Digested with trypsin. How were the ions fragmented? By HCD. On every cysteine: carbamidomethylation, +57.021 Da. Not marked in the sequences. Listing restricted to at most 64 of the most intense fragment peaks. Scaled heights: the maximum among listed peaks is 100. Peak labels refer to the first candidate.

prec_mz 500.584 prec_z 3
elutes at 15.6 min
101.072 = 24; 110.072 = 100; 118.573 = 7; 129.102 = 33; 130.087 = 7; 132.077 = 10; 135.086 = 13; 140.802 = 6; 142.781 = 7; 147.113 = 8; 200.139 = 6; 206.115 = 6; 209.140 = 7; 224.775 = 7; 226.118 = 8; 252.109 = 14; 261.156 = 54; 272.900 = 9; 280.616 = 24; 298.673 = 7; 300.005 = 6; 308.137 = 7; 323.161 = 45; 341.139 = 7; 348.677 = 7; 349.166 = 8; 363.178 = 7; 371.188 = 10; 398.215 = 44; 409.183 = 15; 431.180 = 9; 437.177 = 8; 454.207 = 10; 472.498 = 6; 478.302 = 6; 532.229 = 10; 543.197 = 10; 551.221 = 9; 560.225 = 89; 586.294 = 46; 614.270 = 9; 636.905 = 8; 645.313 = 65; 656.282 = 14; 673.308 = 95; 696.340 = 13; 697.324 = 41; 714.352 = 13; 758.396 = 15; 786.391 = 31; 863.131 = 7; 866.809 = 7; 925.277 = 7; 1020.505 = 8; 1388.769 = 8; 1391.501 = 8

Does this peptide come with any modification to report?
No reportable modification.

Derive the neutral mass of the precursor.
It comes to 1498.730 Da, via (m/z − 1.00728) × 3.

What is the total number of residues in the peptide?
Number of residues: 12.

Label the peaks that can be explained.
147.113 -> y1 +K; 261.156 -> y2 +N; 398.215 -> y3 +H; 586.294 -> y5 +ST; 714.352 -> y6 +Q; 431.180 -> b3 +NCR; 560.225 -> b4 +E; 280.616 -> b4++; 673.308 -> b5 +L; 786.391 -> b6 +L; 129.102 -> y1-H2O; 130.087 -> y1-NH3; 696.340 -> y6-H2O; 697.324 -> y6-NH3; 348.677 -> y6-H2O++; 349.166 -> y6-NH3++; 543.197 -> b4-NH3; 656.282 -> b5-NH3; 532.229 -> a4; 645.313 -> a5; 758.396 -> a6; 252.109 -> internal HN; 454.207 -> internal QSTH; 101.072 -> immonium Q; 110.072 -> immonium H

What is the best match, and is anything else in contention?
NCRELLQSTHNK
Reliability: 99%

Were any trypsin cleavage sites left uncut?
Uncut after R3; total 1.

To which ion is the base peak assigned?
The ion at m/z 110.072 is immonium H, corresponding to the immonium ion of histidine.